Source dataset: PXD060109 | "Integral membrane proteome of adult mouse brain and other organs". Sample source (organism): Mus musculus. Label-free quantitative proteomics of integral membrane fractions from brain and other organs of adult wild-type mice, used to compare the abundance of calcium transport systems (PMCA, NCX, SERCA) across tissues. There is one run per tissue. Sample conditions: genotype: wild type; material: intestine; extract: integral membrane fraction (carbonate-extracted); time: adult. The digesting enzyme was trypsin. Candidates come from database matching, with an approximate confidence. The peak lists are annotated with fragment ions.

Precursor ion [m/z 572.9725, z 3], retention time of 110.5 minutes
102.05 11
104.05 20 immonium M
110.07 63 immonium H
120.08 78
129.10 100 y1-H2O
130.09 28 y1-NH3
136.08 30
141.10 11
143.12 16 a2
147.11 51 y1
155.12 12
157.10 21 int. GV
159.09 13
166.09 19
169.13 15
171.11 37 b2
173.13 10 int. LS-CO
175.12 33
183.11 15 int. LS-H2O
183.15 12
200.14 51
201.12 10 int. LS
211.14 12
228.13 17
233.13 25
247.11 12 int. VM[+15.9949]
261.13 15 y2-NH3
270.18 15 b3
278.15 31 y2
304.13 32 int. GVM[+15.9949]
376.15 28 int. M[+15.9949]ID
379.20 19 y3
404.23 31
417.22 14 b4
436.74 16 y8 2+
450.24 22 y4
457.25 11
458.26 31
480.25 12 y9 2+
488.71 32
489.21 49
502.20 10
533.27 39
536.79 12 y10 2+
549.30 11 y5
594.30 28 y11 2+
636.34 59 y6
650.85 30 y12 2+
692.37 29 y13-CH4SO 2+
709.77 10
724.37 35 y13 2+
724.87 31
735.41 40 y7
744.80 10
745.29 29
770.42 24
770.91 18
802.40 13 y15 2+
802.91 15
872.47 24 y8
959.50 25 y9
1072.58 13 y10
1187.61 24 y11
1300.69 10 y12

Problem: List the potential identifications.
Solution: LGVM[+15.9949]IDLSHVSVATMK
Confidence: confident, 99%

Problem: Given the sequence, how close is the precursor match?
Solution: Theoretical m/z 572.9723; mass error +0.4 ppm.

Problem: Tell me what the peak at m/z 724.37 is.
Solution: Peak at m/z 724.37, assigned y13 2+: the last 13 residues (MIDLSHVSVATMK), charge 2+.